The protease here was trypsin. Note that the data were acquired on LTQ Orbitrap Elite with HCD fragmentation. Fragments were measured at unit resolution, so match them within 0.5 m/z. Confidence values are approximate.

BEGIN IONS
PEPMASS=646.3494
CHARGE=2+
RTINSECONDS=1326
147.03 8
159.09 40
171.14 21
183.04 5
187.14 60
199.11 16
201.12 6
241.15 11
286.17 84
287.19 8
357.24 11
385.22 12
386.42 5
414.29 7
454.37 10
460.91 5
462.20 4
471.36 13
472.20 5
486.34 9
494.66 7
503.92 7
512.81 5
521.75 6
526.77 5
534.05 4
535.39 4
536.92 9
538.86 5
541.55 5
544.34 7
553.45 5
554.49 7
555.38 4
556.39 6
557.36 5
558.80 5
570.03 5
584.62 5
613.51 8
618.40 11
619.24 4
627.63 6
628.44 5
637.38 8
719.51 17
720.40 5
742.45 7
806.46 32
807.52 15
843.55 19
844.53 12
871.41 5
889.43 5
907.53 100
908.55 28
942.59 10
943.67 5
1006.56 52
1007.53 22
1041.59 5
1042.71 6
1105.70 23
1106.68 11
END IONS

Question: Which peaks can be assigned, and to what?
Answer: y(1) = 147.03, y(4) = 414.29, y(5) = 471.36, y(6) = 618.40, y(7) = 719.51, y(8) = 806.46, y(9) = 907.53, y(10) = 1006.56, y(10)++ = 503.92, y(11) = 1105.70, y(11)++ = 553.45, b(2) = 187.14, b(3) = 286.17, b(4) = 385.22, b(5) = 486.34, y(9)-H2O = 889.43, a(2) = 159.09, a(4) = 357.24, y(9)++ or y(5)-NH3 = 454.37, parent-H2O++ = 637.38, y(5) 13C = 472.20, y(6) 13C = 619.24, y(7) 13C = 720.40, y(8) 13C = 807.52, y(9) 13C = 908.55, y(10) 13C = 1007.53, y(11) 13C = 1106.68

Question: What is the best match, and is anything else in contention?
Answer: SVVVTSTM[+15.9949]GPGIK [99%]

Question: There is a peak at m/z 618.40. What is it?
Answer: m/z 618.40: y(6), the last 6 residues (MGPGIK), charge 1+.

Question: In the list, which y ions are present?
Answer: y1, y4, y5, y6, y7, y8, y9, y10 and y11.